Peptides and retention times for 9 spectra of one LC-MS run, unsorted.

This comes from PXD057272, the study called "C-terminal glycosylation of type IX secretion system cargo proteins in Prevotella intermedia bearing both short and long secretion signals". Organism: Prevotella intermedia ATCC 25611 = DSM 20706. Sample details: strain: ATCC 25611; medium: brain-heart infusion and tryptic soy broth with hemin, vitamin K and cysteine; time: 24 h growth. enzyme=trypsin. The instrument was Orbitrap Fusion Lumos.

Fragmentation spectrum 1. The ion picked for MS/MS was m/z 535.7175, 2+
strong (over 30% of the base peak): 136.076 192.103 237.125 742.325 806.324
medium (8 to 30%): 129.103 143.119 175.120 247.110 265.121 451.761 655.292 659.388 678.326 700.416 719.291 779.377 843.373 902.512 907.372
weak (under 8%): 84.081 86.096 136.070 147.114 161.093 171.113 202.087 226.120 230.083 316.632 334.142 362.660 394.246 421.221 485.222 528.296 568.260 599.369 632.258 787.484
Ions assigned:
m/z 136.08: Y immonium
m/z 175.12: y1
m/z 237.13: a2
m/z 247.11: b2-H2O
m/z 265.12: b2
m/z 316.63: y4^2
m/z 334.14: b3-H2O
m/z 421.22: y3-CH4SO
m/z 485.22: y3
m/z 568.26: y4-CH4SO
m/z 632.26: y4
m/z 655.29: y5-CH4SO
m/z 719.29: y5
m/z 742.33: y6-CH4SO
m/z 806.32: y6
m/z 843.37: y7-CH4SO
m/z 907.37: y7
Peptide matches: {"YTSSM(ox)YM(ox)R": 0.99}
tR = 18.5 min

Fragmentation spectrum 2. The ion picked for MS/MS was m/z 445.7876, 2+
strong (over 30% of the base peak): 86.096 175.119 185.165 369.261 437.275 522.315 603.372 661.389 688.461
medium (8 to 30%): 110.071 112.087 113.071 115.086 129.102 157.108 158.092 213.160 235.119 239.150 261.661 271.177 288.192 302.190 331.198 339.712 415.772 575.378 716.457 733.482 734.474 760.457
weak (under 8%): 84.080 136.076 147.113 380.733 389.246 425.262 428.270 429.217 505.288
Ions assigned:
m/z 86.10: L/I immonium
m/z 110.07: H immonium
m/z 112.09: R-NH3 immonium
m/z 157.11: y1-H2O
m/z 158.09: y1-NH3
m/z 175.12: y1
m/z 185.17: a2
m/z 213.16: b2
m/z 235.12: int(PH)
m/z 261.66: y4^2
m/z 271.18: y2-NH3
m/z 302.19: b5^2
m/z 331.20: y5-NH3^2
m/z 339.71: y5^2
m/z 369.26: b3
m/z 380.73: y6-NH3^2
m/z 389.25: y6^2
m/z 425.26: y3
m/z 437.28: parent-NH3^2
m/z 505.29: y4-NH3
m/z 522.32: y4
m/z 575.38: a5
m/z 603.37: b5
m/z 661.39: y5-NH3
m/z 688.46: a6
m/z 716.46: b6
m/z 760.46: y6-NH3
Peptide matches: {"LVRPHIR": 0.99}
tR = 21.5 min

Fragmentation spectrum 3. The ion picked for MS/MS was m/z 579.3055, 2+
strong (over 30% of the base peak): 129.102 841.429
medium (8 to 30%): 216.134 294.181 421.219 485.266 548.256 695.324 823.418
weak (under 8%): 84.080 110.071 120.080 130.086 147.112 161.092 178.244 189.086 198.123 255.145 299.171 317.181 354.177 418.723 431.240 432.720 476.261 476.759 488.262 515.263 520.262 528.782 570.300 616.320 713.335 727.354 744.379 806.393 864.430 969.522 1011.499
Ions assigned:
m/z 84.08: K-NH3 immonium
m/z 110.07: H immonium
m/z 120.08: F immonium
m/z 129.10: y1-H2O
m/z 130.09: y1-NH3
m/z 147.11: y1
m/z 161.09: a2
m/z 189.09: b2
m/z 198.12: int(SK-H2O)
m/z 216.13: int(SK)
m/z 294.18: y2
m/z 299.17: b3-H2O
m/z 317.18: b3
m/z 354.18: int(PQQ)
m/z 421.22: y7^2
m/z 431.24: y3
m/z 432.72: b8^2
m/z 485.27: y8^2
m/z 488.26: y4
m/z 528.78: y9^2
m/z 548.26: int(PQQGH)
m/z 570.30: parent-H2O^2
m/z 616.32: y5
m/z 695.32: int(PQQGHF)
m/z 727.35: y6-NH3
m/z 744.38: y6
m/z 841.43: y7
m/z 864.43: b8
m/z 969.52: y8
m/z 1011.50: b9
Peptide matches: {"TSKPQQGHFK": 0.99}
tR = 17.3 min

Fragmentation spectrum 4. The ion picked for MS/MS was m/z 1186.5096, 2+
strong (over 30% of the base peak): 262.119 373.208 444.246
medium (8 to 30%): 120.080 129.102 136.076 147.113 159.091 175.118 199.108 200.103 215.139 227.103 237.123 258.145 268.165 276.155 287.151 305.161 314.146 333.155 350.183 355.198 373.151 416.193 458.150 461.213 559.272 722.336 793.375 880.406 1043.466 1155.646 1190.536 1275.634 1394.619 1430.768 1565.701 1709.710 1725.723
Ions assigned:
m/z 120.08: F immonium
m/z 129.10: y1-H2O
m/z 136.08: Y immonium
m/z 147.11: y1
m/z 159.09: W immonium
m/z 199.11: int(PE-CO)
m/z 200.10: int(AQ)
m/z 227.10: int(PE)
m/z 258.15: y2-H2O
m/z 262.12: b3
m/z 276.16: y2
m/z 305.16: a4
m/z 314.15: int(GGAQ)
m/z 333.16: b4
m/z 355.20: y3-H2O
m/z 373.21: y3
m/z 444.25: y4
m/z 461.21: b5
m/z 559.27: y5
m/z 722.34: y6
m/z 793.38: y7
m/z 880.41: y8
m/z 1043.47: y9
m/z 1190.54: y10
m/z 1394.62: y12
m/z 1565.70: y14
m/z 1725.72: y15
Peptide matches: {"FGGAQWC(cam)GNGFFYSAYDAPEK": 0.99}
tR = 47.3 min

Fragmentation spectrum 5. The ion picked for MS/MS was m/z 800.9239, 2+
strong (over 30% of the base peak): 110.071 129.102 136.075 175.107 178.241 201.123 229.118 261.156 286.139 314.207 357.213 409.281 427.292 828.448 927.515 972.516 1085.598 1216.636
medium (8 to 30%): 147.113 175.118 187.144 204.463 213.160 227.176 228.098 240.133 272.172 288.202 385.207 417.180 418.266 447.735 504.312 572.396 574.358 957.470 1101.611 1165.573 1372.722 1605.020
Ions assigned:
m/z 129.10: y1-H2O
m/z 136.08: Y immonium
m/z 147.11: y1
m/z 201.12: a2
m/z 229.12: b2
m/z 286.14: b3
m/z 357.21: a4
m/z 385.21: b4
m/z 417.18: int(EGVM)
m/z 504.31: y4
m/z 972.52: y8
m/z 1085.60: y9
m/z 1216.64: y10
m/z 1372.72: y12
Peptide matches: {"VEGVMLGFTYTQKK": 0.99}
tR = 35.9 min

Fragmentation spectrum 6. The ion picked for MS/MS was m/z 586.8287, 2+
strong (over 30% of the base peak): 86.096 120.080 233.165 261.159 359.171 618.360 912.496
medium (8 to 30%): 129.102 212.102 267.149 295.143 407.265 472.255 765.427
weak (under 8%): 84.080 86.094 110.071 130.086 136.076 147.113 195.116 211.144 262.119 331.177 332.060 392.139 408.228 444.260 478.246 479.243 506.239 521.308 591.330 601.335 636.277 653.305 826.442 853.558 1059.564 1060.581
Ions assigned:
m/z 84.08: K-NH3 immonium
m/z 86.10: L/I immonium
m/z 120.08: F immonium
m/z 129.10: y1-H2O
m/z 130.09: y1-NH3
m/z 147.11: y1
m/z 212.10: int(PN)
m/z 233.17: a2
m/z 261.16: b2
m/z 262.12: int(NF)
m/z 267.15: int(FF-CO)
m/z 295.14: int(FF)
m/z 359.17: int(FPN)
m/z 407.27: y3
m/z 408.23: b3
m/z 472.26: int(PNFI)
m/z 506.24: int(FFPN)
m/z 521.31: y4
m/z 601.34: y5-NH3
m/z 618.36: y5
m/z 765.43: y6
m/z 912.50: y7
m/z 1059.56: y8
Peptide matches: {"LFFFPNFIK": 0.99}
tR = 55.1 min

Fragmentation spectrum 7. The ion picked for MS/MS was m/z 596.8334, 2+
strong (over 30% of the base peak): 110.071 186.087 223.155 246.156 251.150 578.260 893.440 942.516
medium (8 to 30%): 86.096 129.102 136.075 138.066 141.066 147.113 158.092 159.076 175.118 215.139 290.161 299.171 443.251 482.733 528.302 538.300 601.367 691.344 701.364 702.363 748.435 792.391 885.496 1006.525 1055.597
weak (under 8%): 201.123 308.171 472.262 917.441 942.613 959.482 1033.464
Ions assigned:
m/z 86.10: L/I immonium
m/z 110.07: H immonium
m/z 158.09: y1-NH3
m/z 175.12: y1
m/z 223.16: a2
m/z 246.16: y2
m/z 251.15: b2
m/z 290.16: b3-H2O
m/z 308.17: b3
m/z 443.25: y7^2
m/z 528.30: y9^2
m/z 601.37: y5
m/z 748.44: y6
m/z 885.50: y7
m/z 942.52: y8
m/z 1055.60: y9
Peptide matches: {"HLGHFLIEAR": 0.99}
tR = 29.4 min

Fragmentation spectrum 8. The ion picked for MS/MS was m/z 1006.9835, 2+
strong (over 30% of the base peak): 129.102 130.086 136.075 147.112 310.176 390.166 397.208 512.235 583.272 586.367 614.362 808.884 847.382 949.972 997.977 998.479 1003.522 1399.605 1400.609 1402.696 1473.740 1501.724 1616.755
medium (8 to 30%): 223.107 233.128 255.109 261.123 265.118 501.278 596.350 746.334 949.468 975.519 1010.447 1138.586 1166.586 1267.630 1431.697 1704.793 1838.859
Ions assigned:
m/z 129.10: y1-H2O
m/z 130.09: y1-NH3
m/z 136.08: Y immonium
m/z 147.11: y1
m/z 233.13: int(PY-CO)
m/z 255.11: b2-NH3
m/z 261.12: int(PY)
m/z 265.12: int(YT)
m/z 310.18: y2
m/z 390.17: int(PYE)
m/z 397.21: y3
m/z 501.28: b4
m/z 512.24: y4
m/z 583.27: y5
m/z 586.37: a5
m/z 596.35: b5-H2O
m/z 614.36: b5
m/z 746.33: y6
m/z 808.88: b13^2
m/z 847.38: y7
m/z 949.47: y15^2
m/z 949.97: y15^2 iso1
m/z 975.52: a8
m/z 997.98: parent-H2O^2
m/z 998.48: parent-NH3^2
m/z 1003.52: b8
m/z 1010.45: y8
m/z 1138.59: a9
m/z 1166.59: b9
m/z 1267.63: b10
m/z 1399.61: y11
m/z 1400.61: y11 iso1
m/z 1473.74: a12
m/z 1501.72: b12
m/z 1616.76: b13
Peptide matches: {"DRTKLPYEYTYADSYK": 0.99}
tR = 31.7 min

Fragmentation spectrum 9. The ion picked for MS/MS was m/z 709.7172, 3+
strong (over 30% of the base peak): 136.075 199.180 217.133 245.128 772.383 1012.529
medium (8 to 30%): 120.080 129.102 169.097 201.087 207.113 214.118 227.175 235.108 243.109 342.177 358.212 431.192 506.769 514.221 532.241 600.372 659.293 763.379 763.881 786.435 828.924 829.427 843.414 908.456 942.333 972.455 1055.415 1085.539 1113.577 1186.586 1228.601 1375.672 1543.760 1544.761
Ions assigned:
m/z 120.08: F immonium
m/z 129.10: y1-H2O
m/z 199.18: a2
m/z 227.18: b2
m/z 358.21: int(LPF)
m/z 431.19: int(PAFD)
m/z 506.77: y9^2
m/z 532.24: int(PAFDT)
m/z 600.37: y5
m/z 763.38: y14-H2O^2
m/z 763.88: y14-H2O^2 iso1
m/z 772.38: y14^2
m/z 786.44: y7
m/z 828.92: y15^2
m/z 829.43: y15^2 iso1
m/z 1012.53: y9
m/z 1113.58: y10
m/z 1228.60: y11
m/z 1375.67: y12
m/z 1543.76: y14
m/z 1544.76: y14 iso1
Peptide matches: {"LLPFIPAFDTPEGEPLKDK": 0.99}
Probably mixed in: VNQIGSLTETLEAIEM(ox)AHR (3+), giving b2 214.12, b3 342.18, y5 659.29, y7 843.41, y8 972.46, y9 1085.54, y10 1186.59
tR = 49.4 min